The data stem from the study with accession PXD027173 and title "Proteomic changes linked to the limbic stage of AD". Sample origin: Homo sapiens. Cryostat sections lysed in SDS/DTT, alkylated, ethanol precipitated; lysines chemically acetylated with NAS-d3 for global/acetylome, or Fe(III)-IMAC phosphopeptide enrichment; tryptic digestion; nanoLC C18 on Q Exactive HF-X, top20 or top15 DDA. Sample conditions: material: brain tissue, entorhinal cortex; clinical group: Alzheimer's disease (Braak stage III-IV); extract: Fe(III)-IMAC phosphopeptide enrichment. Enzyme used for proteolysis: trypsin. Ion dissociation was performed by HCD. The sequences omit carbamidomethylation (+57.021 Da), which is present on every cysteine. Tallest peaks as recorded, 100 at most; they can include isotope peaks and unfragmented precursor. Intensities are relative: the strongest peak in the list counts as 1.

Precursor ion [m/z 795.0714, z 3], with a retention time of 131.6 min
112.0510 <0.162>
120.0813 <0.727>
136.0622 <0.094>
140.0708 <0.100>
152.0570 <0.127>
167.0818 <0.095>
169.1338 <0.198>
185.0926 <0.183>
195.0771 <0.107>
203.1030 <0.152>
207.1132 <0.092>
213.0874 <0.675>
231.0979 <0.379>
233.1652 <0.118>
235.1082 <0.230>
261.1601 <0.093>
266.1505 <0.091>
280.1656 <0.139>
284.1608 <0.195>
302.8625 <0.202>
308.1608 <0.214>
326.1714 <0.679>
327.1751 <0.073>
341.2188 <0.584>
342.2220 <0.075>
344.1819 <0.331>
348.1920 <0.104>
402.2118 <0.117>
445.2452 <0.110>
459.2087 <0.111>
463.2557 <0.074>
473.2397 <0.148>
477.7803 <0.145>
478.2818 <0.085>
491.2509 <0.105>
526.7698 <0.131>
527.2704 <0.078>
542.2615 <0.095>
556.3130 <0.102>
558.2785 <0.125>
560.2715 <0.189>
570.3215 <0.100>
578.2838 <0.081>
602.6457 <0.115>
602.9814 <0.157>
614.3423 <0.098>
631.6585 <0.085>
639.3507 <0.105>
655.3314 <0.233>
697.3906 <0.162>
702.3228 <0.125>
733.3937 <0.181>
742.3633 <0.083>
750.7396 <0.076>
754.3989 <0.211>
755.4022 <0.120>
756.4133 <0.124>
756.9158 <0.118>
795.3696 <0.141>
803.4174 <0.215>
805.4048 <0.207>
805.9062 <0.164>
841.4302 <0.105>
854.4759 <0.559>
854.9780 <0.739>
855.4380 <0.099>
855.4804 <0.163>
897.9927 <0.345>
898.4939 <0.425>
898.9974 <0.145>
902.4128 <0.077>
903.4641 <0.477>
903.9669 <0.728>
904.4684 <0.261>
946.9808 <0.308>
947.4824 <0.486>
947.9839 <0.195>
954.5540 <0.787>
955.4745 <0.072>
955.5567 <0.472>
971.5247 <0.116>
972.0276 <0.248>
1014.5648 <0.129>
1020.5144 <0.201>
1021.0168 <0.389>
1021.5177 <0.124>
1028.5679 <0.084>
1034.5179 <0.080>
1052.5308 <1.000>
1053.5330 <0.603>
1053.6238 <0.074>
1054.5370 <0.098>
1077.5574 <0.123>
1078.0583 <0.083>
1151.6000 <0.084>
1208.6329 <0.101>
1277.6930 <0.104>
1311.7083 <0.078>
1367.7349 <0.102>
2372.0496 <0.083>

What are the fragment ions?
1052.5308 [y9]; 954.5540 [y9-H3PO4]; 854.9780 [y16-H3PO4++ iso1]; 903.9669 [y16++ iso1]; 120.0813 [imm(F)]; 326.1714 [b3-H2O]; 213.0874 [b2-H2O]; 1053.5330 [y9 iso1]; 341.2188 [y3]; 854.4759 [y16-H3PO4++]; 947.4824 [y17++ iso1]; 903.4641 [y16++]; 955.5567 [y9-H3PO4 iso1]; 898.4939 [y17-H3PO4++ iso1]; 1021.0168 [y18++ iso1]; 231.0979 [b2]; 897.9927 [y17-H3PO4++]; 344.1819 [b3]; 946.9808 [y17++]; 904.4684 [y16++ iso2]; 972.0276 [y18-H3PO4++ iso1]; 655.3314 [int PVSIEE]; 235.1082 [int FS]; 805.4048 [y14++]; 1020.5144 [y18++]; 284.1608 [int SPV]; 947.9839 [y17++ iso2]; 560.2715 [b5-H2O]; 185.0926 [int SP]; 805.9062 [y14++ iso1]; 855.4804 [y16-H3PO4++ iso2]; 203.1030 [a2]; 473.2397 [b4-H2O]; 477.7803 [y9-H3PO4++]; 898.9974 [y17-H3PO4++ iso2]; 526.7698 [y9++]; 702.3228 [y6]; 1021.5177 [y18++ iso2]; 756.4133 [y14-H3PO4++]; 756.9158 [y14-H3PO4++ iso1]; 233.1652 [int LF-CO]; 971.5247 [y18-H3PO4++]; 459.2087 [int SIEE]; 445.2452 [int LFSP]; 491.2509 [b4]; 348.1920 [int LFS]; 1054.5370 [y9 iso2]; 167.0818 [int SP-H2O]; 261.1601 [int LF]; 207.1132 [int FS-CO]; 266.1505 [int SPV-H2O]; 478.2818 [y9-H3PO4++ iso1]; 1151.6000 [y10]; 578.2838 [b5]; 1034.5179 [y9-H2O]; 527.2704 [y9++ iso1]; 1311.7083 [y12-H3PO4]; 342.2220 [y3 iso1]; 463.2557 [a4]; 1053.6238 [y10-H3PO4]; 327.1751 [b3-H2O iso1]; 955.4745 [y8]

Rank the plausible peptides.
ETLFSPVSIEEVPPRPPS[Phospho]PPK
Confidence: near certain, 99%

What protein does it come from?
Solute carrier family 15 member 2 (SLC15A2, Q16348), residues 11 to 31.

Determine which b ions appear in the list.
b2, b3, b4 and b5.

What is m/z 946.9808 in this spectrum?
What appears at m/z 946.9808 is y17++, namely the last 17 residues (SPVSIEEVPPRPPSPPK), charge 2+.

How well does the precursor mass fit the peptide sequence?
Compared with the calculated m/z (795.0697), the error amounts to +2.2 ppm.